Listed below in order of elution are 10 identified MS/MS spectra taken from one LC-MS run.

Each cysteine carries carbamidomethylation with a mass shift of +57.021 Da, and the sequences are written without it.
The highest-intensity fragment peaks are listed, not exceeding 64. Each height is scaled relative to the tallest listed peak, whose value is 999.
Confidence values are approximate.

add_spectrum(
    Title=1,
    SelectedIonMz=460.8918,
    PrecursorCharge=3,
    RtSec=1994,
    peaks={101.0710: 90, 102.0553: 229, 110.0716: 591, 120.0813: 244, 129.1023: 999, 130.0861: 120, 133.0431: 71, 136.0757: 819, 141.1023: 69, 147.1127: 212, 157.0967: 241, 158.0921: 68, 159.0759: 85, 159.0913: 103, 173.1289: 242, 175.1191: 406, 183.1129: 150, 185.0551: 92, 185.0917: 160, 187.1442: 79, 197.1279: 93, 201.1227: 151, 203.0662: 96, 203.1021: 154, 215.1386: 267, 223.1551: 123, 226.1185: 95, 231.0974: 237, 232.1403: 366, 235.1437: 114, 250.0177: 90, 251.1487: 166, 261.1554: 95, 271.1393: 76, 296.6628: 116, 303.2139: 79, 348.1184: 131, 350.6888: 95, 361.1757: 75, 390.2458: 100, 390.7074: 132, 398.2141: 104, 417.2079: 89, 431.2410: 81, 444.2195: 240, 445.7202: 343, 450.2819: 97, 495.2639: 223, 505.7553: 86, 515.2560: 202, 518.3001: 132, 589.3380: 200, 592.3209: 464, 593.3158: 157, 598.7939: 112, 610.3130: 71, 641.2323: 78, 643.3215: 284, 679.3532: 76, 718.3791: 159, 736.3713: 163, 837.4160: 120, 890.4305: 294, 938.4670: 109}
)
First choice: SPWTEHKAPDGR
Estimated probability: 99%
Calculated mass: 1379.6582 Da; Error: -3.4 ppm; Explained intensity: 25%; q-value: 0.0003; Precursor neutral mass: 1379.654 Da; Order taken from the database: S1-P2, T4-E5, H6-K7, P9-D10
Annotated peaks: 102.0553 [immonium E]; 110.0716 [immonium H]; 157.0967 [a2+]; 158.0921 [y1-NH3+]; 159.0913 [immonium W]; 175.1191 [y1+]; 185.0917 [b2+]; 232.1403 [y2+]; 390.7074 [y7++]; 444.2195 [y4+]; 505.7553 [y9++]; 515.2560 [y5+]; 598.7939 [y10++]
Looks chimeric with: VTEITTGSPPHNK/3 at m/z 460.91, with 147.1127 [y1+]; 201.1227 [b2+]; 261.1554 [y2+]; 398.2141 [y3+]; 495.2639 [y4+]; 592.3209 [y5+]; 679.3532 [y6+]; 736.3713 [y7+]; 837.4160 [y8+]; 938.4670 [y9+]

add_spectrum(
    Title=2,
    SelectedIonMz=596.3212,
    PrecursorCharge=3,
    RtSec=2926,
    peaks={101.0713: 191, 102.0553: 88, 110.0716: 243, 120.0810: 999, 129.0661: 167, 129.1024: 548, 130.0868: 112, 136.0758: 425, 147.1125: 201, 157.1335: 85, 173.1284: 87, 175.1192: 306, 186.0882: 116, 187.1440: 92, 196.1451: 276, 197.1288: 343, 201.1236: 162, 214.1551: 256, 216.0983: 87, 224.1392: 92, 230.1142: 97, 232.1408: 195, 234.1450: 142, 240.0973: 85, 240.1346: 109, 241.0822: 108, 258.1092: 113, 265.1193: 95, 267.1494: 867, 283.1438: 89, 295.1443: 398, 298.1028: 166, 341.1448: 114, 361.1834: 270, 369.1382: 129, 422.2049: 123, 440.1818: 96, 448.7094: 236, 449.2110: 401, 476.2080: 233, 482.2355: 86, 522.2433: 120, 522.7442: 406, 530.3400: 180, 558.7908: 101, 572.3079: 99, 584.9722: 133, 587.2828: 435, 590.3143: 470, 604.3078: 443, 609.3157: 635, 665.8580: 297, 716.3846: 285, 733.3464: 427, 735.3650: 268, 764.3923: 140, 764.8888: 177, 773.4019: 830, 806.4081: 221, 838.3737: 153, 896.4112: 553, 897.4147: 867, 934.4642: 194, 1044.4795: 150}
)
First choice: QLNTLTAERDDLKNR
Estimated probability: 99%
Calculated mass: 1785.9333 Da; Error: +4.7 ppm; Explained intensity: 24%; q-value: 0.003; Precursor neutral mass: 1785.942 Da; Order taken from the database: Q1-L2, A7-D11, L12-N14
Annotated peaks: 101.0713 [a1+]; 102.0553 [immonium E]; 175.1192 [y1+]; 214.1551 [a2+]; 224.1392 [b2-H2O+]; 530.3400 [y4+]; 558.7908 [y9++]; 590.3143 [parent-H2O+++]; 609.3157 [y10++]; 665.8580 [y11++]; 716.3846 [y12++]; 764.3923 [y13-H2O++]; 764.8888 [y13-NH3++]; 773.4019 [y13++]

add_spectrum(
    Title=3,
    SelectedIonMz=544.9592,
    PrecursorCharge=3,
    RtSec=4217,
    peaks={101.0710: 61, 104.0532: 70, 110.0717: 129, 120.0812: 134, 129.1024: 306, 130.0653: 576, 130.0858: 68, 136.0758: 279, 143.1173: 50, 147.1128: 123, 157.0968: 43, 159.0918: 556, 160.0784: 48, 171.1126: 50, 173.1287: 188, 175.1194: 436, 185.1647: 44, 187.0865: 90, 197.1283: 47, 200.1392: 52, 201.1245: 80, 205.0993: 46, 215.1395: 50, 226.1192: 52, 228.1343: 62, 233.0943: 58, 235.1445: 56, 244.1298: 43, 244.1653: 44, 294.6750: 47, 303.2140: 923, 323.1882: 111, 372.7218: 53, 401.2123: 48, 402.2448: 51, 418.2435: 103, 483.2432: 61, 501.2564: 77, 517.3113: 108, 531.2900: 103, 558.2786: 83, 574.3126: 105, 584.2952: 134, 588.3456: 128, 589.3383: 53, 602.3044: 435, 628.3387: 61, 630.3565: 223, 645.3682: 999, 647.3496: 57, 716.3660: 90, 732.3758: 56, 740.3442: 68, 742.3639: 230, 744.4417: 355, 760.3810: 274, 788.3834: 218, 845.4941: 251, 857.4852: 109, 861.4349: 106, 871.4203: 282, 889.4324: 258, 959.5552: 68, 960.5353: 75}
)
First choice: RGWTTWTVGAVDKR
Estimated probability: 99%
Calculated mass: 1631.8532 Da; Error: +1.6 ppm; Explained intensity: 63%; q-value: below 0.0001; Precursor neutral mass: 1631.856 Da; Order taken from the database: R1-T4
Annotated peaks: 129.1024 [internal VG-CO]; 143.1173 [internal AV-CO]; 157.0968 [internal VG]; 159.0918 [immonium W]; 171.1126 [internal AV]; 173.1287 [internal TV-CO]; 175.1194 [y1+]; 201.1245 [internal TV]; 228.1343 [internal VGA]; 244.1298 [internal DK]; 294.6750 [y5++]; 303.2140 [y2+]; 323.1882 [y6++]; 372.7218 [y7++]; 401.2123 [y3-NH3+]; 418.2435 [y3+]; 483.2432 [b4-H2O+]; 501.2564 [b4+]; 517.3113 [y4+]; 574.3126 [a5+]; 584.2952 [b5-H2O+]; 588.3456 [y5+]; 602.3044 [b5+]; 628.3387 [y6-NH3+]; 645.3682 [y6+]; 744.4417 [y7+]; 788.3834 [b6+]; 861.4349 [a7+]; 871.4203 [b7-H2O+]; 889.4324 [b7+]

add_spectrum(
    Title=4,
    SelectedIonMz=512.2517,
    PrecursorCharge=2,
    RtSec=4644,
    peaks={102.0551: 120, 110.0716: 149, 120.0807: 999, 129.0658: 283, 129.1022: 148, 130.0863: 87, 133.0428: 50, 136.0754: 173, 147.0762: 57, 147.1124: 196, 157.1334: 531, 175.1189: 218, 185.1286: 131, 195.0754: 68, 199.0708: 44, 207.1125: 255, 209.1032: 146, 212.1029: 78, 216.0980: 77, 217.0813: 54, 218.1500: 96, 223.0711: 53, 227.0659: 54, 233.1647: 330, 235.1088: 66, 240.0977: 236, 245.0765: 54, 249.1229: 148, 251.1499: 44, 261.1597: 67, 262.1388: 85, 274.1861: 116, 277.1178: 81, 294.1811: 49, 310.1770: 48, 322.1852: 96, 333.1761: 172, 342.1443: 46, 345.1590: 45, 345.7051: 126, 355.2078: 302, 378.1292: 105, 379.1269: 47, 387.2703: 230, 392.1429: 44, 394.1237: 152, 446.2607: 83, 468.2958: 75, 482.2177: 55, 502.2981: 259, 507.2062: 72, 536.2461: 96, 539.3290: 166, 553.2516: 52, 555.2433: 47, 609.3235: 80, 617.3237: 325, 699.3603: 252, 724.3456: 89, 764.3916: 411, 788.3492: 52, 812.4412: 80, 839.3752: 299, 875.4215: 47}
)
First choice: ALDDYLADK
Estimated probability: 99%
Calculated mass: 1022.4920 Da; Error: -3.1 ppm; Explained intensity: 25%; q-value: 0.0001; Precursor neutral mass: 1022.489 Da; Order taken from the database: A1-L2
Annotated peaks: 129.1022 [y1-H2O+]; 130.0863 [y1-NH3+]; 136.0754 [immonium Y]; 147.1124 [y1+]; 157.1334 [a2+]; 185.1286 [b2+]; 262.1388 [y2+]; 333.1761 [y3+]; 394.1237 [internal DDY]; 446.2607 [y4+]; 507.2062 [internal LDDY]; 609.3235 [y5+]; 724.3456 [y6+]; 839.3752 [y7+]

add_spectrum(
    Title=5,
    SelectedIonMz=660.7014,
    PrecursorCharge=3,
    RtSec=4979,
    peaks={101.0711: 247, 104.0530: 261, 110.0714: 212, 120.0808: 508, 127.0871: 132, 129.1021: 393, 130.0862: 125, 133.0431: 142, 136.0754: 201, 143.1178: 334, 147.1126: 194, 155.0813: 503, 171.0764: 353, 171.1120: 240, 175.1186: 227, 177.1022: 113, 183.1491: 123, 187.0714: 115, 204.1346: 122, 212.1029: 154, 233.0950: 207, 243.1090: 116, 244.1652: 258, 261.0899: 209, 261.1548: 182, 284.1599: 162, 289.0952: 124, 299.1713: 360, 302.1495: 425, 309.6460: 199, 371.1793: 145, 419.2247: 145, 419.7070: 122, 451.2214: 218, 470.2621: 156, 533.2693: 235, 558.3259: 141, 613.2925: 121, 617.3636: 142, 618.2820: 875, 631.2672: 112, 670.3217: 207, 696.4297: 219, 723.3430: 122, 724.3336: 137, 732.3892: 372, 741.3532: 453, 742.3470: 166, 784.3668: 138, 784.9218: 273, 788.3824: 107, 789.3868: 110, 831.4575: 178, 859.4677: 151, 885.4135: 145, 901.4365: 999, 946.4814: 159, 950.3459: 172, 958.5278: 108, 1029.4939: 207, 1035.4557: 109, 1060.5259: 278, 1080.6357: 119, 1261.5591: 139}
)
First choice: AVQLPNQGTLVFNKPEPK
Estimated probability: 90%
Calculated mass: 1979.0840 Da; Error: -0.8 ppm; Explained intensity: 23%; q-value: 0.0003; Precursor neutral mass: 1979.082 Da; Order taken from the database: A1-V2, P5-L10, F12-K14, P15-E16
Annotated peaks: 101.0711 [immonium Q]; 120.0808 [immonium F]; 129.1021 [y1-H2O+]; 130.0862 [y1-NH3+]; 143.1178 [a2+]; 147.1126 [y1+]; 171.1120 [b2+]; 244.1652 [y2+]; 299.1713 [b3+]; 470.2621 [y4+]; 784.9218 [y14++]; 859.4677 [y7+]; 958.5278 [y8+]

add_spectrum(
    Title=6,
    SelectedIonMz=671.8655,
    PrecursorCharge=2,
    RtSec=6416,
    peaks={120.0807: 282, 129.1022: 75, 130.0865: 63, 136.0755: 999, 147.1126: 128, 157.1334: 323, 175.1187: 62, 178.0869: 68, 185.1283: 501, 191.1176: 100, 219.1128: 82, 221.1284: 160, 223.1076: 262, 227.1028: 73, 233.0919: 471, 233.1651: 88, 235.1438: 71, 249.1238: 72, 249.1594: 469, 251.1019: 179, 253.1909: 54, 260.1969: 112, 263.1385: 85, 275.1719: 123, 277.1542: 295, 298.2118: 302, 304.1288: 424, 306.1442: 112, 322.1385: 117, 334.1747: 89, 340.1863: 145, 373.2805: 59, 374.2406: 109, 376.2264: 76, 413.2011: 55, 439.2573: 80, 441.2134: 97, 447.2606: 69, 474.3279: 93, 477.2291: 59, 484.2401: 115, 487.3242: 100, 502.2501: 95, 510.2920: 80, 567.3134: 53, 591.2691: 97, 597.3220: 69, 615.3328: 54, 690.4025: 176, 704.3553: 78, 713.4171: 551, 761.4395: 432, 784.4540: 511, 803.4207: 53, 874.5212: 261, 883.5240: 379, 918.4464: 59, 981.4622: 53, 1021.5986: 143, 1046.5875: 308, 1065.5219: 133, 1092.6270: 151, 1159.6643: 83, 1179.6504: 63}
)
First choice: YSAFLASETLIK
Estimated probability: 99%
Calculated mass: 1341.7180 Da; Error: -1.2 ppm; Explained intensity: 51%; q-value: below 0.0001; Precursor neutral mass: 1341.716 Da; Order taken from the database: S7-E8
Annotated peaks: 120.0807 [immonium F]; 129.1022 [y1-H2O+]; 130.0865 [y1-NH3+]; 136.0755 [immonium Y]; 147.1126 [y1+]; 157.1334 [internal LA-CO]; 185.1283 [internal LA]; 191.1176 [internal AF-CO]; 219.1128 [internal AF]; 223.1076 [a2+]; 233.0919 [b2-H2O+]; 251.1019 [b2+]; 260.1969 [y2+]; 304.1288 [b3-H2O+]; 306.1442 [internal SAF]; 322.1385 [b3+]; 373.2805 [y3+]; 474.3279 [y4+]; 690.4025 [y6+]; 761.4395 [y7+]; 874.5212 [y8+]; 1021.5986 [y9+]; 1065.5219 [b10-H2O+]; 1092.6270 [y10+]; 1179.6504 [y11+]

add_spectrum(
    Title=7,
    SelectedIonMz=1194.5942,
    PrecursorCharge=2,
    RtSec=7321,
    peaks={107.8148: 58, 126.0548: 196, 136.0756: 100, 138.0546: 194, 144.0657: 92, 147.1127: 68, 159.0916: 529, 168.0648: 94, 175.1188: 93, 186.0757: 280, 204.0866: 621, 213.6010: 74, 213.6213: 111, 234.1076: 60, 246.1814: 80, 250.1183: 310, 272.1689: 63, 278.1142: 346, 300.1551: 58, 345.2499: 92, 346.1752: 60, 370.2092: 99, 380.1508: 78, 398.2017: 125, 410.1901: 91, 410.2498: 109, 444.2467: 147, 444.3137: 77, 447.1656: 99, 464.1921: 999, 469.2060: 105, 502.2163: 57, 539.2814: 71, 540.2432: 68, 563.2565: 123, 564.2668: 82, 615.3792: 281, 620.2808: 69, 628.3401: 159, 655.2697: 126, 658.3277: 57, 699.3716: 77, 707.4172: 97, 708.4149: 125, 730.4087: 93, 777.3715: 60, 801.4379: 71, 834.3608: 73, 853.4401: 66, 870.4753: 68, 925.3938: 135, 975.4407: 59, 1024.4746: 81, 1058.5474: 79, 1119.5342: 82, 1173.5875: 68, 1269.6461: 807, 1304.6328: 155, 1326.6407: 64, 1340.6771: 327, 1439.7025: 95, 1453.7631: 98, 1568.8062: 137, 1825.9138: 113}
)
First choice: NYWVGSIDLAPNEQADGNVVVK
Estimated probability: 99%
Calculated mass: 2387.1757 Da; Error: -0.8 ppm; Explained intensity: 56%; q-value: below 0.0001; Precursor neutral mass: 2387.174 Da; Order taken from the database: N1-Y2, S6-I7, P11-N12, E13-Q14, G17-N18
Annotated peaks: 136.0756 [immonium Y]; 147.1127 [y1+]; 159.0916 [immonium W]; 246.1814 [y2+]; 250.1183 [a2+]; 278.1142 [b2+]; 300.1551 [internal DLA]; 345.2499 [y3+]; 370.2092 [internal GNVV]; 444.3137 [y4+]; 447.1656 [b3-NH3+]; 464.1921 [b3+]; 469.2060 [internal PNEQ]; 540.2432 [internal PNEQA]; 563.2565 [b4+]; 615.3792 [y6+]; 620.2808 [b5+]; 655.2697 [internal PNEQAD]; 730.4087 [y7+]; 801.4379 [y8+]; 1058.5474 [y10+]; 1119.5342 [b10+]; 1269.6461 [y12+]; 1340.6771 [y13+]; 1453.7631 [y14+]; 1568.8062 [y15+]; 1825.9138 [y18+]

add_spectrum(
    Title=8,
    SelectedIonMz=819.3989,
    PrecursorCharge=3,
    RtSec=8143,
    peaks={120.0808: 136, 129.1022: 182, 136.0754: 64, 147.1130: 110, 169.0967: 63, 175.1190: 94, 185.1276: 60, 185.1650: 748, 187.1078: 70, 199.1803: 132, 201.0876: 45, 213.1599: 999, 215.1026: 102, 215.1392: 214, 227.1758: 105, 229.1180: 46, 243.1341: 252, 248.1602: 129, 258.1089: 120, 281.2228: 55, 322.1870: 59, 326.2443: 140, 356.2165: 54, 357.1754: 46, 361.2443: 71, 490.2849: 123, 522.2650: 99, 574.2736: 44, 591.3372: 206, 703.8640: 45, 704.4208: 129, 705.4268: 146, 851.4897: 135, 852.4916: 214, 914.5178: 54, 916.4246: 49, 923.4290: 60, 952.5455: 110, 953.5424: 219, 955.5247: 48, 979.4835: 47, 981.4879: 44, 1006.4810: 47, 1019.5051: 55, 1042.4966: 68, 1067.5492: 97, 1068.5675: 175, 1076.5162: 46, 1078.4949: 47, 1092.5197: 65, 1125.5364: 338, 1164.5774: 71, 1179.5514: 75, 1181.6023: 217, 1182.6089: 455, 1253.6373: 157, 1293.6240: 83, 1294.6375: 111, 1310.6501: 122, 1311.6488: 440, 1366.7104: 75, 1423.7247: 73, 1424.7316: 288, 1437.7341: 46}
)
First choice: VDGTSDDTDLAIKPLFMDAEFR
Estimated probability: 90%
Calculated mass: 2455.1577 Da; Error: +7.0 ppm; Explained intensity: 14%; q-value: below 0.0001; Precursor neutral mass: 2455.175 Da; Order taken from the database: V1-D2, G3-T4, S5-L10, P14-D18, A19-E20
Annotated peaks: 120.0808 [immonium F]; 175.1190 [y1+]; 187.1078 [a2+]; 215.1026 [b2+]; 322.1870 [y2+]; 522.2650 [y4+]; 1042.4966 [y18++]; 1125.5364 [y9+]; 1253.6373 [y10+]; 1366.7104 [y11+]; 1437.7341 [y12+]
Looks chimeric with: VLLENDTFLTELTK/2 at m/z 818.44, with 147.1130 [y1+]; 213.1599 [b2+]; 248.1602 [y2+]; 326.2443 [b3+]; 361.2443 [y3+]; 490.2849 [y4+]; 591.3372 [y5+]; 704.4208 [y6+]; 851.4897 [y7+]; 1181.6023 [y10+]; 1310.6501 [y11+]; 1423.7247 [y12+]

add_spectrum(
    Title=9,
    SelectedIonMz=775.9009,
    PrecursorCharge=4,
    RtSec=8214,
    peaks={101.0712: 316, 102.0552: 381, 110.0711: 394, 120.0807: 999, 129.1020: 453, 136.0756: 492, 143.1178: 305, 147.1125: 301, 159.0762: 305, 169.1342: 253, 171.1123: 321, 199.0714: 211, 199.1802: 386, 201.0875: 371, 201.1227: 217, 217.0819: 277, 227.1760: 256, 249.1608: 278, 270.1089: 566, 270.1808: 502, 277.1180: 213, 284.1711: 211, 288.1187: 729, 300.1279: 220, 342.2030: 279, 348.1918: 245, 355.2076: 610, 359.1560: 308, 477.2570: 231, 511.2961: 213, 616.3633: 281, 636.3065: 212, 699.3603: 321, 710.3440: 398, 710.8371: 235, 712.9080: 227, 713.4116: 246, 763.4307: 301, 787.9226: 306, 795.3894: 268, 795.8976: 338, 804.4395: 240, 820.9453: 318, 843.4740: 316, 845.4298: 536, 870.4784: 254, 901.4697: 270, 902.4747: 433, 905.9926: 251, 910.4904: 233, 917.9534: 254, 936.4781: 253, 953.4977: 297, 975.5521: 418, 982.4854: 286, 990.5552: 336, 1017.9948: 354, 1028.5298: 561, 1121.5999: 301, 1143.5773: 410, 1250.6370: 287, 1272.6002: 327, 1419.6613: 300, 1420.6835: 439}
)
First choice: LLDLQQNQLAEMESNVNHLAQTVNIHK
Estimated probability: 90%
Calculated mass: 3099.5771 Da; Error: -0.8 ppm; Explained intensity: 24%; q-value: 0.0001; Precursor neutral mass: 3099.574 Da; Order taken from the database: L4-Q8, M12-E13, S14-V23, N24-I25
Annotated peaks: 101.0712 [immonium Q]; 102.0552 [immonium E]; 110.0711 [immonium H]; 129.1020 [y1-H2O+]; 147.1125 [y1+]; 199.1802 [a2+]; 227.1760 [b2+]; 284.1711 [y2+]; 342.2030 [b3+]; 511.2961 [y4+]; 787.9226 [y14++]; 917.9534 [y16++]; 936.4781 [b8-NH3+]; 953.4977 [b8+]; 982.4854 [y17++]; 1017.9948 [y18++]; 1250.6370 [y22-H2O++]

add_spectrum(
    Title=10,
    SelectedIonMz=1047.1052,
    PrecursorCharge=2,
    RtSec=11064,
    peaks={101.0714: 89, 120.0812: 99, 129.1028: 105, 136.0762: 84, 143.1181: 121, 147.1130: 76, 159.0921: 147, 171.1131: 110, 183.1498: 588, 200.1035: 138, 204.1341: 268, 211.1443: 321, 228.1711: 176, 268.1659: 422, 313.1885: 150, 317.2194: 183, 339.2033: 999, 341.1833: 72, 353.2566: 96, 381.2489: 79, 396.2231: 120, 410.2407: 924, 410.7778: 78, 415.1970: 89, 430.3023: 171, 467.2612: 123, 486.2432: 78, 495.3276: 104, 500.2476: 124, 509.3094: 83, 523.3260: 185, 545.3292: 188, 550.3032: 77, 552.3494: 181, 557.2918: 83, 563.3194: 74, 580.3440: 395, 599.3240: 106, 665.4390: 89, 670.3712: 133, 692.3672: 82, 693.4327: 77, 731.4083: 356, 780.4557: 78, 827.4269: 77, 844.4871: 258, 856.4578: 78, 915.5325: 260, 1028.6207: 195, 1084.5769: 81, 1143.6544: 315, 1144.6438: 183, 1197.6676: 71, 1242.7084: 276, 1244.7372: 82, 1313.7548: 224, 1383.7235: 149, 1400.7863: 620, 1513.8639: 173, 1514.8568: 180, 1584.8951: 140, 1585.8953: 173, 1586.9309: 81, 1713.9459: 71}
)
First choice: GLPIQAISAVDIALWDLLGK
Estimated probability: 99%
Calculated mass: 2092.1932 Da; Error: +1.3 ppm; Explained intensity: 80%; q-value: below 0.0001; Precursor neutral mass: 2092.196 Da; Order taken from the database: G1-L2
Annotated peaks: 101.0714 [immonium Q]; 129.1028 [y1-H2O+]; 143.1181 [a2+]; 147.1130 [y1+]; 159.0921 [immonium W]; 171.1131 [b2+]; 183.1498 [internal LP-CO]; 200.1035 [internal QA]; 204.1341 [y2+]; 211.1443 [internal LP]; 268.1659 [b3+]; 313.1885 [internal IQA]; 317.2194 [y3+]; 339.2033 [internal PIQ]; 353.2566 [a4+]; 381.2489 [b4+]; 410.2407 [internal PIQA]; 415.1970 [internal LWD]; 430.3023 [y4+]; 509.3094 [b5+]; 523.3260 [internal PIQAI]; 545.3292 [y5+]; 552.3494 [a6+]; 563.3194 [b6-NH3+]; 580.3440 [b6+]; 665.4390 [a7+]; 693.4327 [b7+]; 731.4083 [y6+]; 780.4557 [b8+]; 844.4871 [y7+]; 915.5325 [y8+]; 1028.6207 [y9+]; 1143.6544 [y10+]; 1242.7084 [y11+]; 1313.7548 [y12+]; 1400.7863 [y13+]; 1513.8639 [y14+]; 1514.8568 [y14+ isotope]; 1584.8951 [y15+]; 1585.8953 [y15+ isotope]

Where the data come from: Species: Dreissena rostriformis bugensis. Digested with trypsin. Run on Q Exactive HF-X.